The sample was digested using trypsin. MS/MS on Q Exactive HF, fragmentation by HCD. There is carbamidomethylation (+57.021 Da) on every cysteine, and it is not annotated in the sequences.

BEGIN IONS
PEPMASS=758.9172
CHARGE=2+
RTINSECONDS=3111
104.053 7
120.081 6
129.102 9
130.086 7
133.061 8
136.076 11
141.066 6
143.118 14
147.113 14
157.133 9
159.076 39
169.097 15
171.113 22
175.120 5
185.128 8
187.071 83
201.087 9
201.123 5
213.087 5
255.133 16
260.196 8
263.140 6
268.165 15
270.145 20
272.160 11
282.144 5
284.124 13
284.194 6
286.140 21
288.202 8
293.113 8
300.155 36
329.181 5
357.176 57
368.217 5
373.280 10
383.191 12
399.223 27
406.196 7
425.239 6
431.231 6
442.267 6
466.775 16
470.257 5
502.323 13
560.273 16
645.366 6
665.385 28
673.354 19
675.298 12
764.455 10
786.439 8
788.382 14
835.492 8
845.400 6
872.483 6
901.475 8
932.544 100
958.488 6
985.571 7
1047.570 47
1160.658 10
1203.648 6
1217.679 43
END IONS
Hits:
#1 DALGLDPAVYELLK (0.99)
PTMs: none; Calculated mass: 1515.8185 Da; Error: +0.9 ppm; Share of listed intensity explained: 82%; Precursor neutral mass: 1515.820 Da; Termini: one end was not made by the enzyme; Residues whose order the peaks leave open: D1-A2
Fragment annotation: {"y1-H2O": 129.102, "y1-NH3": 130.086, "immonium Y": 136.076, "internal LG-CO": 143.118, "y1": 147.113, "internal AL-CO": 157.133, "a2": 159.076, "internal PA": 169.097, "internal LG": 171.113, "internal AL": 185.128, "b2": 187.071, "internal DP": 213.087, "y2": 260.196, "internal VY": 263.140, "internal PAV": 268.165, "a3": 272.160, "b3-H2O": 282.144, "internal DPA": 284.124, "internal LGL": 284.194, "internal GLD": 286.140, "internal YE": 293.113, "b3": 300.155, "a4": 329.181, "b4": 357.176, "y3": 373.280, "internal GLDP": 383.191, "internal LGLD": 399.223, "internal YEL": 406.196, "internal PAVY": 431.231, "a5": 442.267, "y8²⁺": 466.775, "b5": 470.257, "y4": 502.323, "internal PAVYE": 560.273, "y5": 665.385, "internal PAVYEL": 673.354, "y6": 764.455, "y7": 835.492, "y8": 932.544, "y9": 1047.570, "y10": 1160.658, "y11": 1217.679}